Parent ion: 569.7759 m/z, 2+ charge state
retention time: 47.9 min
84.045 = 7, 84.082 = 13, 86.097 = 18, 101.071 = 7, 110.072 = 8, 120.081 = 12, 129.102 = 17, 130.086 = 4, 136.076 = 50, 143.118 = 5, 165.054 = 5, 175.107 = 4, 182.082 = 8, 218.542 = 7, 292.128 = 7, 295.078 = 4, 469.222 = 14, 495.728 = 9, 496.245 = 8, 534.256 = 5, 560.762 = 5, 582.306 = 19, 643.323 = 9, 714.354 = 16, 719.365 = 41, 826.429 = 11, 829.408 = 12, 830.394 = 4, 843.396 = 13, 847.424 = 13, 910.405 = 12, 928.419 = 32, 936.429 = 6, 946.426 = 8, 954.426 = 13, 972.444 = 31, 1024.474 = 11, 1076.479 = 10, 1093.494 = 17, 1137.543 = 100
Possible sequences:
- AGYQHIRMY: 0.99
Elemental formula: C51H75N15O13S
Theoretical neutral mass: 1137.5389 Da
Precursor mass error: -1.5 ppm
Bond coverage: 7 of 8
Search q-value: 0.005
From protein: Target of rapamycin complex subunit LST8 (MLST8, Q9BVC4)
Observed mass: 1137.537 Da
Residues the ladder does not order: G2-Y3
Peak assignments: {"182.08": "y1 +Y", "469.22": "y3 +RM", "582.31": "y4 +I", "719.37": "y5 +H", "847.42": "y6 +Q", "534.26": "y8 2+ +GY", "292.13": "b3 +AGY", "826.43": "b7", "830.39": "y6-NH3", "101.07": "a2", "84.05": "imm Q-NH3", "86.10": "imm L/I", "110.07": "imm H", "136.08": "imm Y"}

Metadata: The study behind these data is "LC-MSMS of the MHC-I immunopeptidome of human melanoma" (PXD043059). The sample was sourced from Homo sapiens. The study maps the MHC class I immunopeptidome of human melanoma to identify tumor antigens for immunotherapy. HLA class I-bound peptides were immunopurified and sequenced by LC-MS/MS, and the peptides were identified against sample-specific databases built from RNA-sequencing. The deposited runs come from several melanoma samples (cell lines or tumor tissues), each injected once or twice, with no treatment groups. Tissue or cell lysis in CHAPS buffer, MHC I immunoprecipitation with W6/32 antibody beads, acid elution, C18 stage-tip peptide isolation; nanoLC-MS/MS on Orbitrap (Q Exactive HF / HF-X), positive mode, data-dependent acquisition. The spectra come from peptides that were not subjected to protease digestion.